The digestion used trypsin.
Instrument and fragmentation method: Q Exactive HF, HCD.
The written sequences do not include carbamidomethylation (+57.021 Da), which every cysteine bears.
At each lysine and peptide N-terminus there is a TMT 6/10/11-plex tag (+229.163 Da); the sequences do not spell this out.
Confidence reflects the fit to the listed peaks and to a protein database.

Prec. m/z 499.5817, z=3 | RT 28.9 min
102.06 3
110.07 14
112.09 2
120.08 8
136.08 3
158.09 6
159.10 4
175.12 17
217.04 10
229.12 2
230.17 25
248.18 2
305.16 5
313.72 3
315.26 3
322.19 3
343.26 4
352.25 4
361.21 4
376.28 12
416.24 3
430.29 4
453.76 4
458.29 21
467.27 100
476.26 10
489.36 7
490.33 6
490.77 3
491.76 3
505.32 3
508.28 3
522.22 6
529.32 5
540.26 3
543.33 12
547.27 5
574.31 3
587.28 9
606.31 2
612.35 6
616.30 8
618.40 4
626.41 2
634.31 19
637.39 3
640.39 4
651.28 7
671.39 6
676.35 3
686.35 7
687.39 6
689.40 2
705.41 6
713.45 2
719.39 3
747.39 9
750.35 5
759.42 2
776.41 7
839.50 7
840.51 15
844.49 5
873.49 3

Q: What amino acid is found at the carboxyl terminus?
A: R (arginine).

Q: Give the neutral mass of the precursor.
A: Mass (neutral) 1495.723 Da, computed as (m/z − 1.00728) × 3.

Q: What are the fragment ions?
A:
| m/z | ion |
|---|---|
| 175.12 | y1 +R |
| 651.28 | y5 |
| 750.35 | y6 +V |
| 416.24 | b2 +EG |
| 634.31 | b4 +MS |
| 747.39 | b5 +I |
| 158.09 | y1-NH3 |
| 686.35 | y6-CH4SO |
| 616.30 | b4-H2O |
| 606.31 | a4 |
| 719.39 | a5 |
| 102.06 | immonium E |
| 112.09 | immonium R-NH3 |
| 230.17 | cleaved tag |

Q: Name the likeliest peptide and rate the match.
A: EGMSIVEAM(+15.99)ER (secure)
Likely co-fragmented peptide: TADGIVSHLK [z=3] - y1 376.28, y2 489.36, b4 574.31, b5 687.39, y4 713.45, b7 873.49